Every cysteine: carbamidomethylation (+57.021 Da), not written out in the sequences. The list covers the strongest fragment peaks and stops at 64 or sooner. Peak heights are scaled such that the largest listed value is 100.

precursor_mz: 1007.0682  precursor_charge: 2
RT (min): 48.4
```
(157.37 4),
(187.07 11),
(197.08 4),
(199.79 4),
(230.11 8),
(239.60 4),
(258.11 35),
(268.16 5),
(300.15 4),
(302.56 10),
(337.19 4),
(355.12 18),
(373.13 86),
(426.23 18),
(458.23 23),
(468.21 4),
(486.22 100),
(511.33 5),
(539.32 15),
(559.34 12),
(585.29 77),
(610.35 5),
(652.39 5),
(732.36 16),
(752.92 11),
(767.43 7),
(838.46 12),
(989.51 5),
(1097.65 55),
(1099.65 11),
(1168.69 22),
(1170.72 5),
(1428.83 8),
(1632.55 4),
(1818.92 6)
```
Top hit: (fo)-SAADIVFLAPGLSAIIDALK
Posterior probability: 0.35
Fragment matches:
```
(157.37 4) <?>,
(187.07 11) <b2>,
(197.08 4) <?>,
(199.79 4) <?>,
(230.11 8) <a3>,
(239.60 4) <?>,
(258.11 35) <b3>,
(268.16 5) <internal PGL>,
(300.15 4) <?>,
(302.56 10) <?>,
(337.19 4) <?>,
(355.12 18) <b4-H2O>,
(373.13 86) <b4>,
(426.23 18) <internal PGLSA>,
(458.23 23) <a5>,
(468.21 4) <b5-H2O>,
(486.22 100) <b5>,
(511.33 5) <?>,
(539.32 15) <internal PGLSAI>,
(559.34 12) <y5>,
(585.29 77) <b6>,
(610.35 5) <?>,
(652.39 5) <?>,
(732.36 16) <b7>,
(752.92 11) <?>,
(767.43 7) <?>,
(838.46 12) <?>,
(989.51 5) <?>,
(1097.65 55) <y11>,
(1099.65 11) <?>,
(1168.69 22) <y12>,
(1170.72 5) <?>,
(1428.83 8) <y14>,
(1632.55 4) <?>,
(1818.92 6) <?>
```

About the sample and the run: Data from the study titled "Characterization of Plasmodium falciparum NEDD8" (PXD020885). Organism of origin: Saccharomyces cerevisiae. Experimental condition: strain: BY4741; material: anti-HA immunoprecipitate of cell lysate; genotype: rub1 deletion expressing HA-tagged yeast Rub1; treatment: anti-HA immunoprecipitation; medium: YPD; extract: in-gel tryptic digest. Enzyme: trypsin. Instrument = Q Exactive HF; fragmentation = HCD.